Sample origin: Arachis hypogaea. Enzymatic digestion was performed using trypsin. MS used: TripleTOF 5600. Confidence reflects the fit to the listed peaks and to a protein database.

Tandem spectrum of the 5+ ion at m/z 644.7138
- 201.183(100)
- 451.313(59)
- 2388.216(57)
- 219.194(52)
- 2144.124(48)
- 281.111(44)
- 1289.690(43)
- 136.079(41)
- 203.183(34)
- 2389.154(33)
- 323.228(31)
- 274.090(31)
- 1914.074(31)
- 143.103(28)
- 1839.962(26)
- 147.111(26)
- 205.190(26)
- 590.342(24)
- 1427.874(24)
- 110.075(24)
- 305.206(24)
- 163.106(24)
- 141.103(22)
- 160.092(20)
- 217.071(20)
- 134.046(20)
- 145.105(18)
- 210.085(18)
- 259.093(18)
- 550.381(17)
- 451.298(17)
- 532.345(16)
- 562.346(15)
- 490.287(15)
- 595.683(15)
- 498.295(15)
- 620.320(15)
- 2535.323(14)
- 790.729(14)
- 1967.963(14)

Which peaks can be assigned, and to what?
134.046 -> y(1)+; 281.111 -> y(2)+; 498.295 -> b(3)++; 595.683 -> b(7)+++; 1427.874 -> b(4)+; 1914.074 -> b(8)+; 2144.124 -> b(10)+; 2388.216 -> b(12)+; 2535.323 -> b(13)+

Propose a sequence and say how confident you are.
[iTRAQ8plex]-K[iTRAQ8plex]EEK[iTRAQ8plex]VEEEDDEDFGM[Oxidation]SLFD, probability 99%

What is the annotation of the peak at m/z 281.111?
m/z 281.111 corresponds to y(2)+, i.e. the last 2 residues (FD), charge 1+.

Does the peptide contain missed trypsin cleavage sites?
2, C-terminal to K1 and K4.

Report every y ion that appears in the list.
y1 and y2.